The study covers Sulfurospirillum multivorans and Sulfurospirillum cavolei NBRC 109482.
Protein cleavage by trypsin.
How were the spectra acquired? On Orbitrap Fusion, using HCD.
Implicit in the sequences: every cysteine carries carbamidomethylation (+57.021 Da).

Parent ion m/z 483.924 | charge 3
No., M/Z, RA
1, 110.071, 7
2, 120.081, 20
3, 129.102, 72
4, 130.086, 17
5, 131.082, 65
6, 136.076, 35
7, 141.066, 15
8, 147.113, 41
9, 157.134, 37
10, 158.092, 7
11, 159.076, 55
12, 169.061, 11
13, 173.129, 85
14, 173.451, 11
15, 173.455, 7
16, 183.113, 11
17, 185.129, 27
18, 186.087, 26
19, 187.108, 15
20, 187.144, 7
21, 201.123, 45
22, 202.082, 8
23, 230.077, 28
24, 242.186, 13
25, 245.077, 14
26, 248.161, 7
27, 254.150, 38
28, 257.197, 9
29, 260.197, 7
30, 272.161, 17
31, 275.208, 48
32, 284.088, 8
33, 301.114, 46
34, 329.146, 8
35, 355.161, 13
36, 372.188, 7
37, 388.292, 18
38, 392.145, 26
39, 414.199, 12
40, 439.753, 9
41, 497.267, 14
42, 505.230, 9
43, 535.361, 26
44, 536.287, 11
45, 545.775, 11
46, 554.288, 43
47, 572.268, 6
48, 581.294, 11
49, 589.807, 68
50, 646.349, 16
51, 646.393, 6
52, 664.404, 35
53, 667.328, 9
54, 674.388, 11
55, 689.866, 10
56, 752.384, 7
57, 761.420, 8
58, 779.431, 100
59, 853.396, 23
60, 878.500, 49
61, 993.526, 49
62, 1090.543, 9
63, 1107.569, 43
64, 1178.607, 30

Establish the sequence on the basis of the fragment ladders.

The 3+ precursor at m/z 483.924 corresponds to a neutral mass of 1448.750 Da.

Take water plus a proton (19.018) as the start and read the y series from the C-terminus:
y1 147.113: +128.095 = K
y2 275.208: +128.095 = K
y3 388.292: +113.084 = L/I
y4 535.361: +147.069 = F
y5 664.404: +129.043 = E
y6 779.431: +115.027 = D
y7 878.500: +99.069 = V
y8 993.526: +115.026 = D
y9 1107.569: +114.043 = N
y10 1178.607: +71.038 = A
From the last y ion to the intact peptide (MH+): 271.15 = a stretch of undetermined residues

b ions, from the N-terminus, starting at a proton (1.007):
b2 159.076: +158.069 = possibly A + S, or G + T
b3 272.161: +113.085 = L/I
b(n) 572.268: +300.107 = possibly H + Y, or N + W

Sequence with mass gaps: <158.069>LANDVDEFLKK. Mass does not tell L from I, so L stands for either.

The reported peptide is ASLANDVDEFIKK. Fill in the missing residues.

- AS: calculated 158.069, observed 158.069
Total: 1448.751 Da calculated, 1448.750 Da from the precursor.

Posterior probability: 99%
Peaks accounted for: 779.431 = y6+ | 173.129 = internal SL-CO | 129.102 = y1-H2O+ | 589.807 = y10++ | 131.082 = a2+ | 159.076 = b2+ | 993.526 = y8+ | 878.500 = y7+ | 275.208 = y2+ | 301.114 = internal AND | 201.123 = internal SL | 1107.569 = y9+ | 554.288 = y9++ | 147.113 = y1+ | 254.150 = b3-H2O+ | 157.134 = internal LA-CO | 664.404 = y5+ | 1178.607 = y10+ | 230.077 = internal ND | 185.129 = internal LA | 186.087 = internal AN | 392.145 = internal DEF | 535.361 = y4+ | 120.081 = F immonium | 388.292 = y3+ | 130.086 = y1-NH3+ | 272.161 = b3+ | 646.349 = y11++ | 141.066 = b2-H2O+ | 245.077 = internal DE | 497.267 = y8++ | 242.186 = internal IK | 414.199 = internal LAND | 581.294 = y10-NH3++ | 183.113 = internal SL-H2O | 545.775 = y9-NH3++ | 689.866 = y12++ | 257.197 = y2-H2O+ | 439.753 = y7++ | 1090.543 = y9-NH3+ | 505.230 = internal DEFI | 761.420 = y6-H2O+ | 329.146 = internal NDV | 202.082 = internal ND-CO | 158.092 = internal AN-CO | 646.393 = y5-H2O+ | 572.268 = b6+